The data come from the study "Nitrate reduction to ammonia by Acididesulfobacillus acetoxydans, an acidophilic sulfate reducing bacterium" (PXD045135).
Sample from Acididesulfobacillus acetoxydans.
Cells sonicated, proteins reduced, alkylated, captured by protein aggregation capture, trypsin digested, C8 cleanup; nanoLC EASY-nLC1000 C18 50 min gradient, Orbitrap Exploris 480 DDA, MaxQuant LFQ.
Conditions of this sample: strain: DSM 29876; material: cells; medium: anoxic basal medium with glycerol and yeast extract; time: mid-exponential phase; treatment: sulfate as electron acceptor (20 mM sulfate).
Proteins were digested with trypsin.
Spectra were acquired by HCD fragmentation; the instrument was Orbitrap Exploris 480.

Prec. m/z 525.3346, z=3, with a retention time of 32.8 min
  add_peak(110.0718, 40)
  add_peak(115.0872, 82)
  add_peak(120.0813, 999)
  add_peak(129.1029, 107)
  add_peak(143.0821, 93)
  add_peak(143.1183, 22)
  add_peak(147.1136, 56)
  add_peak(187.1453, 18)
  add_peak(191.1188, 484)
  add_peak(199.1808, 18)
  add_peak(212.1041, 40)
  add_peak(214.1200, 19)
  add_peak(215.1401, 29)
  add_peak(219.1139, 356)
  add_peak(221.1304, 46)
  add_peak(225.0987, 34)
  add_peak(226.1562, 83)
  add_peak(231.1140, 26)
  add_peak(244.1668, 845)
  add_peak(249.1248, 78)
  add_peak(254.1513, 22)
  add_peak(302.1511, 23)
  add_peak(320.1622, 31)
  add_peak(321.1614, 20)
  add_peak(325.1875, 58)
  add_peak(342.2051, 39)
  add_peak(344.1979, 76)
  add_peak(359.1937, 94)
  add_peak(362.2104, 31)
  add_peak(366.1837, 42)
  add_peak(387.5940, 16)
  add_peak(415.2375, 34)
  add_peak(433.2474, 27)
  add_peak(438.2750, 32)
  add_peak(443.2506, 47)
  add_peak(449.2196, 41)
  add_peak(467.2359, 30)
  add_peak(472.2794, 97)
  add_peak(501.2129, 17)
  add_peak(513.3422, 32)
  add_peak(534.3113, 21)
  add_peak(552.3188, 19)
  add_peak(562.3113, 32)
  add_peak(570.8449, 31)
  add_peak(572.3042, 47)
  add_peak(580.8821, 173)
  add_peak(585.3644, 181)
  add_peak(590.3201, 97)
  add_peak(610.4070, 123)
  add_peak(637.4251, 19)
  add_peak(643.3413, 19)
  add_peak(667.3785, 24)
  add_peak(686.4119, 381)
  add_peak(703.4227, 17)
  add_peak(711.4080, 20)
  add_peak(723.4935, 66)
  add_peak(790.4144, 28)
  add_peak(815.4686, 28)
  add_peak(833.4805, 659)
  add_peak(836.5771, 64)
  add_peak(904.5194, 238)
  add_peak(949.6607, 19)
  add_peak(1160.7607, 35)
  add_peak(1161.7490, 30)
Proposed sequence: AAASLPNLLLPKLPR
Confidence: confident, 99%
Chemical formula: C73H128N20O18
Mass error: +6.6 ppm
Cleavages seen: 8 of 14
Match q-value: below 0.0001
Protein match: 4-hydroxybenzoate decarboxylase subunit C (DEACI_2493, A0A8S0WPC2)
Location: 84-98
Precursor neutral mass: 1572.982 Da
Residues the ladder does not order: P6-N7, P11-R15
Peak identities:
610.41 → y5
723.49 → y6
836.58 → y7
949.66 → y8
1160.76 → y10
580.88 → y10^2+
637.43 → y11^2+
143.08 → b2
214.12 → b3
115.09 → a2
325.19 → internal-LPN
438.28 → internal-LPNL
Probably co-isolated: FAFTLIDPK (2+, m/z 526.30): y1 147.11, b2 219.11, y2 244.17, y3 359.19, b3 366.18, y4 472.28, y5 585.36, y6 686.41, y7 833.48, y8 904.52